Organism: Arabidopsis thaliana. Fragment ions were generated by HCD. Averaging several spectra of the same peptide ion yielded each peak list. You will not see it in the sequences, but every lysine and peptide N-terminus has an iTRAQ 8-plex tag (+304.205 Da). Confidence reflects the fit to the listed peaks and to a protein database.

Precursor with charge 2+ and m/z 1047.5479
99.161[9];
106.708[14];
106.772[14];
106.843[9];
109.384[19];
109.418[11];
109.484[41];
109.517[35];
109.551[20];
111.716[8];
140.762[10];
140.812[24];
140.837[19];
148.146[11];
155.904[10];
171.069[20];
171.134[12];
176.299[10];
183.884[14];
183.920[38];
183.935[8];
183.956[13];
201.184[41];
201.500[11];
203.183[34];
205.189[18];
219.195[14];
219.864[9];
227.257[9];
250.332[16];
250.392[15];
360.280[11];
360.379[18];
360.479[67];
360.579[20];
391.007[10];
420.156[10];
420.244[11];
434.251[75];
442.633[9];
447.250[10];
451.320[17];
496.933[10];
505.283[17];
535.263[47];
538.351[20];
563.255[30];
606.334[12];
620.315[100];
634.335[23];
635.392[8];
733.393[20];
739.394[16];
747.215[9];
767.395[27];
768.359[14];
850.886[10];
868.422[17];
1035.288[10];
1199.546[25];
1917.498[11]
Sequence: EADFTTDDMILSK
Probability correct: 0.99
Modifications: only the fixed ones
Chemical formula: C77[13C]14H148N20[15N]2O31S
Calculated monoisotopic mass: 2093.0812 Da
Backbone bonds with an ion: 8 of 12
What each peak is:
b1: 434.251
y1: 451.320
b2: 505.283
y2: 538.351
b3: 620.315
a4: 739.394
b4: 767.395
b5: 868.422
b8: 1199.546